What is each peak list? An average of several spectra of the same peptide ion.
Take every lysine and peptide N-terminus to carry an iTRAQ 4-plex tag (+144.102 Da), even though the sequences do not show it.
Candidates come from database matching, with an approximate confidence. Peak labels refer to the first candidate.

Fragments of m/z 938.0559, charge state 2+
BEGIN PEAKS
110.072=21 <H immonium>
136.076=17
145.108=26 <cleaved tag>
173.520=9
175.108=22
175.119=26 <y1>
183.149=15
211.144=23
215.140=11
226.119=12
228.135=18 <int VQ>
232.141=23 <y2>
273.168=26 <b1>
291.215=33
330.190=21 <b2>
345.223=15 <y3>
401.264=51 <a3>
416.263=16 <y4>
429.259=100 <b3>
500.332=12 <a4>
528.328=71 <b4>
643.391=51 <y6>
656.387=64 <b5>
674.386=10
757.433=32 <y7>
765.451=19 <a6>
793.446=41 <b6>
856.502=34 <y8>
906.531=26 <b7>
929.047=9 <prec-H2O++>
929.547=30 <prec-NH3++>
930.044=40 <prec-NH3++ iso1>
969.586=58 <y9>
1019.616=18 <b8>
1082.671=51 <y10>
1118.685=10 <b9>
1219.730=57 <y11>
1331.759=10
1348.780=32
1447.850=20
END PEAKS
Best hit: QGVVQHLLVNNLAIGR
Reliability: almost certain, 99%
Mods: only the fixed ones
Formula: C80[13C]3H143N26[15N]O22
Monoisotopic mass: 1874.0972 Da
Share of listed intensity explained: 82%
Bond coverage: 14 of 15
Residues whose order the peaks leave open: N11-L12

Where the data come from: Origin (species): Plasmodium falciparum. Spectra were acquired by HCD fragmentation.